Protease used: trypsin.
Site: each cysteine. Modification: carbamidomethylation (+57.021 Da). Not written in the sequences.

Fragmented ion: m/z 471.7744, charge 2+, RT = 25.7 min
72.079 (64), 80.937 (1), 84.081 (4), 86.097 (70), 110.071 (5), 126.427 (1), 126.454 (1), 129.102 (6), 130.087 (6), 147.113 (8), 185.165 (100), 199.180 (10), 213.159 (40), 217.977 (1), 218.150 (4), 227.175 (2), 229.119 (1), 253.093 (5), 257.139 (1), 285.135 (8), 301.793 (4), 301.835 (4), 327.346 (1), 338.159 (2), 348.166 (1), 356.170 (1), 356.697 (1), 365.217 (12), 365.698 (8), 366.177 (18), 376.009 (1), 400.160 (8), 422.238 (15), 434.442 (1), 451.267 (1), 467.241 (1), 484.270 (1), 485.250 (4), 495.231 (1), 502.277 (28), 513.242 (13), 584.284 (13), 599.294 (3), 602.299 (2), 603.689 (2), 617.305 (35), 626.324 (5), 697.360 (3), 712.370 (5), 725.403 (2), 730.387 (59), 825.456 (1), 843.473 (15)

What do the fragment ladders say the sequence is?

In neutral form, the 2+ precursor at m/z 471.7744 has a mass of 941.534 Da.

y fragments, read from the C-terminus, starting with one water and one proton (19.018):
y1 147.113: +128.095 = K
y2 218.150: +71.037 = A
y3 365.217: +147.067 = F
y4 502.277: +137.060 = H
y5 617.305: +115.028 = D
y6 730.387: +113.082 = L/I
y7 843.473: +113.086 = L/I
Beyond the last y ion, up to the whole peptide (MH+): 99.07 = V

b ladder (N-terminus first), start = proton (1.007):
b2 213.159: +212.152 = possibly L/I + V (order not shown)
b 725.403: +512.244 = unidentified residues
Between the last b ion and the whole peptide (MH+ - H2O): 199.13 = possibly A + K (order not shown)

We match the spectrum to VLIDHFAK, calculated mass 941.533 Da. The ladders do not distinguish L from I.

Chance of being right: 0.99
Labelled peaks:
a2 185.165
L/I immonium 86.097
V immonium 72.079
y6 730.387
b2 213.159
y5 617.305
y4 502.277
int(IDH) 366.177
y7 843.473
y7^2 422.238
int(IDHF) 513.242
y3 365.217
int(LI-28) 199.180
y1 147.113
int(HF) 285.135
y6^2 365.698
int(DHF) 400.160
y1-18 129.102
y1-17 130.087
y6-18 712.370
int(DH) 253.093
H immonium 110.071
y2 218.150
y4-17 485.250
K-17 immonium 84.081
y5-18 599.294
b6 725.403
int(LI) 227.175
int(HFA) 356.170
y7-18 825.456
int(HF-28) 257.139
y4-18 484.270
int(ID) 229.119